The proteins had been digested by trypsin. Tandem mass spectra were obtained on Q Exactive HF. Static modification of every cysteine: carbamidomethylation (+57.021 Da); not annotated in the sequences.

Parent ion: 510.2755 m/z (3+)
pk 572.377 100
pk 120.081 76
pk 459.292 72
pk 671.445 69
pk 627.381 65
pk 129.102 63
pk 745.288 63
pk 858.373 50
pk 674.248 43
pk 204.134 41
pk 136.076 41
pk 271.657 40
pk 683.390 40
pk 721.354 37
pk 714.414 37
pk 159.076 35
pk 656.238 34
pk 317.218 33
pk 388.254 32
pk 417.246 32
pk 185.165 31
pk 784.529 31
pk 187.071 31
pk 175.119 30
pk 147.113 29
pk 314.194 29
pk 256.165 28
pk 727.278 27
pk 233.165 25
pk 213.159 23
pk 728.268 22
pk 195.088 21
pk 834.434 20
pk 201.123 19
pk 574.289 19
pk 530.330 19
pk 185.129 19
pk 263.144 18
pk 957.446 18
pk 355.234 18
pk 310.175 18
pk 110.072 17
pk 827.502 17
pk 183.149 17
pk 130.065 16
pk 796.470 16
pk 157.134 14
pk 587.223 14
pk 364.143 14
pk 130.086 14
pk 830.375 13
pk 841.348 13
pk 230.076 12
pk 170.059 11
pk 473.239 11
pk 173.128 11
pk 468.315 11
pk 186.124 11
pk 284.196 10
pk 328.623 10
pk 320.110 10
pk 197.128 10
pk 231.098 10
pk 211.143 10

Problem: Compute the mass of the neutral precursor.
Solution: The expression (m/z − 1.00728) × 3 evaluates to 1527.805 Da.

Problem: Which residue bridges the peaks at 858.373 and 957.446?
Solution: A residue mass of 99.068, that of valine (V), matches the observed gap of 99.073.

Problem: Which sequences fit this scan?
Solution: GHYDNSALVLAALGK
Reliability: almost certain, 99%

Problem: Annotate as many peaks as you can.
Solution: 110.072 imm(H), 129.102 y1-18, 130.086 y1-17, 136.076 imm(Y), 147.113 y1, 157.134 int(AL-28), 159.076 int(SA), 185.129 int(AL), 185.165 int(LV-28), 186.124 y2-18, 195.088 b2, 204.134 y2, 213.159 int(LV), 230.076 int(DN), 256.165 int(LAA), 284.196 int(ALV), 317.218 y3, 328.623 b6-18(2+), 355.234 int(VLAA), 364.143 b7-18(2+), 388.254 y4, 459.292 y5, 572.377 y6, 587.223 b5, 656.238 b6-18, 671.445 y7, 674.248 b6, 727.278 b7-18, 728.268 b7-17, 745.288 b7, 784.529 y8, 830.375 a8, 841.348 b8-17, 858.373 b8, 957.446 b9
Further peaks fit a co-eluting peptide: DALFTYYK/2 at m/z 510.75, with 187.071 b2, 310.175 y2, 473.239 y3, 574.289 y4, 721.354 y5, 834.434 y6